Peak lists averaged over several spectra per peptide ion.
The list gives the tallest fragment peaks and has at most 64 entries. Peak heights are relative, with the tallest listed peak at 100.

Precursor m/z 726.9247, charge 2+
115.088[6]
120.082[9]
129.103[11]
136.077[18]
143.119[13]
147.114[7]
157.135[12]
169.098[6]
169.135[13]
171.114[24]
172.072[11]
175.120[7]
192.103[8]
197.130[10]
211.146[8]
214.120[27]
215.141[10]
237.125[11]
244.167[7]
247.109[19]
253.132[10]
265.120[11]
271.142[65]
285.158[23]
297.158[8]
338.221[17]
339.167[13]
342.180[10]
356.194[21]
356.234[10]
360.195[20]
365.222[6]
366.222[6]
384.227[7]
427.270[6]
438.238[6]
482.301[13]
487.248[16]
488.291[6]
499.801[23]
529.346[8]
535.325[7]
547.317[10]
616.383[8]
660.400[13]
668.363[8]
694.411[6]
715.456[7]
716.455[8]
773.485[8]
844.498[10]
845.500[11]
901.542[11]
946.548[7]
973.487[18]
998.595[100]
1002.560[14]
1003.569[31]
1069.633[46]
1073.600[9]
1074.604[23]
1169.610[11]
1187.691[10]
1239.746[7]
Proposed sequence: VNGIAPGAILTN(+0.98)ALK
Conf.: leaning, 65%
Next best: VNGIAPGAILTDALK, doubtful, 30%
Peak labels for the leading candidate:
147.114  y1
547.317  y5
660.400  y6
773.485  y7
901.542  y9
998.595  y10
499.801  y10 2+
1069.633  y11
535.325  y11 2+
1239.746  y13
214.120  b2
271.142  b3
384.227  b4
129.103  y1-H2O
253.132  b3-H2O
438.238  b5-NH3
356.234  a4
143.119  int. GI-CO
169.098  int. AP
171.114  int. GI
172.072  int. NG
197.130  int. LT-H2O
215.141  int. LT
285.158  int. NGI
297.158  int. APGA
356.194  int. NGIA

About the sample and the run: Material from Escherichia coli was analysed. Fragmentation | HCD.